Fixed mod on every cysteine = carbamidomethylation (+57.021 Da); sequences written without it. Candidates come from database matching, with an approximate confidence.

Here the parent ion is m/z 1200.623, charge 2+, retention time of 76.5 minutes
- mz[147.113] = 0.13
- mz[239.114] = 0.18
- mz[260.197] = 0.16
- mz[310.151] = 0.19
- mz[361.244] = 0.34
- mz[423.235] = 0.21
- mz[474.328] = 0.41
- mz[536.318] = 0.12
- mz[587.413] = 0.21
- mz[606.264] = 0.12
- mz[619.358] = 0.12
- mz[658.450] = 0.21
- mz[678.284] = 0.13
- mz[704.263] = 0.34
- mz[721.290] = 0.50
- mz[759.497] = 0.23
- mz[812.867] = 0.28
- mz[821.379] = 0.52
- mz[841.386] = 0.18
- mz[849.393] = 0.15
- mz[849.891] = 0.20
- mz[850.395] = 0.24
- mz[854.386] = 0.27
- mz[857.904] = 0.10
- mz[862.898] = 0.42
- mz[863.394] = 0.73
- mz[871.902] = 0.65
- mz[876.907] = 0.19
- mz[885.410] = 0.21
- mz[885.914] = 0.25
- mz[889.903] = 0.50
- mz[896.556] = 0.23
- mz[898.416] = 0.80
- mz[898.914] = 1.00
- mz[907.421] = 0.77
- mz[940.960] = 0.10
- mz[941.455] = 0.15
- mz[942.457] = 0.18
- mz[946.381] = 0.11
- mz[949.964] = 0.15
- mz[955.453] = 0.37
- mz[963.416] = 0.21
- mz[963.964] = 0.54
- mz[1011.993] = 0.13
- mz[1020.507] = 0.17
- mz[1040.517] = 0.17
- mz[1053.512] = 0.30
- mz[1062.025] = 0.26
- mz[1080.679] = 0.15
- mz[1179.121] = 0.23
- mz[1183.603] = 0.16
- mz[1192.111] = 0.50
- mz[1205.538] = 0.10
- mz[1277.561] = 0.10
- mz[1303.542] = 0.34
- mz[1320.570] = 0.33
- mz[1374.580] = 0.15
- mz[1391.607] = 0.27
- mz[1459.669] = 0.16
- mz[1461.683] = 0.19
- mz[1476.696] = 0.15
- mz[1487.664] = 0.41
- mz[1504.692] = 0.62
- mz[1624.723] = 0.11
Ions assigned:
- 147.113: y1
- 239.114: int. HT
- 260.197: y2
- 310.151: int. HTA
- 361.244: y3
- 423.235: int. AIHT
- 474.328: y4
- 587.413: y5
- 606.264: b4
- 658.450: y6
- 704.263: b5-NH3
- 721.290: b5
- 759.497: y7
- 812.867: b13-NH3^2
- 821.379: b13^2
- 862.898: b14-H2O^2
- 863.394: b14-NH3^2
- 871.902: b14^2
- 896.556: y8
- 898.416: b15-H2O^2
- 898.914: b15-NH3^2
- 907.421: b15^2
- 946.381: b7-NH3
- 955.453: b16-NH3^2
- 963.416: b7
- 963.964: b16^2
- 1011.993: b17-NH3^2
- 1020.507: b17^2
- 1062.025: b18-H2O^2
- 1080.679: y10
- 1192.111: p-NH3^2
- 1205.538: b9
- 1303.542: b10-NH3
- 1320.570: b10
- 1374.580: b11-NH3
- 1391.607: b11
- 1476.696: a12
- 1487.664: b12-NH3
- 1504.692: b12
- 1624.723: b13-NH3
Candidate: [Carbamyl]-RYNEDLELEDAIHTAILTLK
How sure: 99%
Monoisotopic mass: 2399.2333 Da
Cleavages seen: 14 of 19
From protein: Proteasome subunit alpha type-2 (PSMA2, P25787)
Protein's organism: Homo sapiens
Order not shown by the fragments: R1-E4, L6-E7, L8-E9

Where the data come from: Sample: Homo sapiens. Sample conditions: clinical group: histologically normal; time: adult; material: CD4+ T cells; extract: basic reversed-phase peptide fractionation; method: basic reversed-phase fractionation, LTQ Orbitrap Elite; fraction: 20. Proteolysis was carried out with trypsin. Ions fragmented via HCD.